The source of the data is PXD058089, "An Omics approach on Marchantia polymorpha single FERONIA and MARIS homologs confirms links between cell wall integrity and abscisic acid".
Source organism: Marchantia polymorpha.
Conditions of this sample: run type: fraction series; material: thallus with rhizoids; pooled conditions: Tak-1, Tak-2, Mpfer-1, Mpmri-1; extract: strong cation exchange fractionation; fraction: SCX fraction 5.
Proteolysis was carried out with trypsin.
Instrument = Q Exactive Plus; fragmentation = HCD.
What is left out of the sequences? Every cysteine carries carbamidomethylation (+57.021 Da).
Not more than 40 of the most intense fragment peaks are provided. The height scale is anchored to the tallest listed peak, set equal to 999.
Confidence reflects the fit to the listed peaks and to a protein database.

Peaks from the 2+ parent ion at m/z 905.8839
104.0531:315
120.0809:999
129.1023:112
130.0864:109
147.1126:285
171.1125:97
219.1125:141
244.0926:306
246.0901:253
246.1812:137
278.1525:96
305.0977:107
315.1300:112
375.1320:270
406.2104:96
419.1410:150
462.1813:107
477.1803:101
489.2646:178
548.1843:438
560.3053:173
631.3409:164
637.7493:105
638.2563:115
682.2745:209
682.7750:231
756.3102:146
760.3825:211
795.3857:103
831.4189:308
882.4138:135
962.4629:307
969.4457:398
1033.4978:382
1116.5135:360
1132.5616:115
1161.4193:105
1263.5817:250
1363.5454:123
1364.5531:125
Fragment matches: 147.1126 is y1; 278.1525 is y2; 406.2104 is y3; 795.3857 is y6; 882.4138 is y7; 969.4457 is y8; 1116.5135 is y9; 1263.5817 is y10; 305.0977 is b2; 419.1410 is b3; 548.1843 is b4; 129.1023 is y1-H2O; 130.0864 is y1-NH3; 244.0926 is int. NE; 246.0901 is int. MN; 375.1320 is int. MNE; 104.0531 is Imm-M; 120.0809 is Imm-F
Peptide matches: {"(+42.01)-MMNEFFSSNFQQMK": "99%"}
PTMs: acetylation on the N-terminus
Calculated monoisotopic mass: 1809.7524 Da
Error: +0.4 ppm
Explained intensity: 56%
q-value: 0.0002
Probably mixed in: ASSSEVDDDADSLAFAVAMAEAANEVK, charge 3, m/z 905.08; its peaks: 246.1812 is y2; 462.1813 is b5; 489.2646 is y4; 560.3053 is y5; 631.3409 is y6; 760.3825 is y7; 831.4189 is y8; 962.4629 is y9; 1033.4978 is y10; 1132.5616 is y11; 1363.5454 is b14